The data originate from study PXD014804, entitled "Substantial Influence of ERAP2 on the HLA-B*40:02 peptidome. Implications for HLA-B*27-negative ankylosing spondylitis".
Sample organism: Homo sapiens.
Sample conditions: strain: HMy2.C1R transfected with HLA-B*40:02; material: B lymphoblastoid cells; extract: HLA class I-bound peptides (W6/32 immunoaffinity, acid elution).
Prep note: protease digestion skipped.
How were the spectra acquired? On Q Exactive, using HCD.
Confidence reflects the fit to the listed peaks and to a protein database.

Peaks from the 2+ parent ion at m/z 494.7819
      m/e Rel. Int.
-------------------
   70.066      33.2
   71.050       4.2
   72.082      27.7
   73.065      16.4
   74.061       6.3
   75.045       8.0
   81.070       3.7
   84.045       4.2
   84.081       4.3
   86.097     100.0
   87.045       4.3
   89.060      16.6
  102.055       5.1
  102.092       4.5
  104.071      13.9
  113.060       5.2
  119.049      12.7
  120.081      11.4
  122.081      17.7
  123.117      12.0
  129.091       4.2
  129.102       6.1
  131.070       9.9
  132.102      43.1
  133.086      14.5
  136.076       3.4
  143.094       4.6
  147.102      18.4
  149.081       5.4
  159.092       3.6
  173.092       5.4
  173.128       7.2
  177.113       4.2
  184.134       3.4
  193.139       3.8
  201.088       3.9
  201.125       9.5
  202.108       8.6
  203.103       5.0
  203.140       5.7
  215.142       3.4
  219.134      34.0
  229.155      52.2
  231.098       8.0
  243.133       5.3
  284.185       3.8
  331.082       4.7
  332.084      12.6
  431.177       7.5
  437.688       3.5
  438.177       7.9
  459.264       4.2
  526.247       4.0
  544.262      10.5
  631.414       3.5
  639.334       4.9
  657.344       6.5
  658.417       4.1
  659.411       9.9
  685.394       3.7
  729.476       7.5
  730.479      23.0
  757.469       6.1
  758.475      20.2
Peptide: TEEAILISL
Match probability: 0.99
Elemental formula: C44H77N9O16
Calculated monoisotopic mass: 987.5488 Da
Bonds covered: 6 of 8
From protein: 28S rRNA (uridine-N(3))-methyltransferase (SPOUT1, Q5T280)
Position in protein: 353-361
Protein's organism: Homo sapiens
Observed mass: 987.549 Da
Order not fixed by the main ion series: T1-E2, E3-A4
Peak assignments: {"y1": 132.102, "y2": 219.134, "b2": 231.098, "b4": 431.177, "b5": 544.262, "b6": 657.344, "y2-H2O": 201.125, "b5-H2O": 526.247, "b6-H2O": 639.334, "a1": 74.061, "a2": 203.103, "immonium E-H2O": 84.045, "immonium L/I": 86.097, "immonium E": 102.055}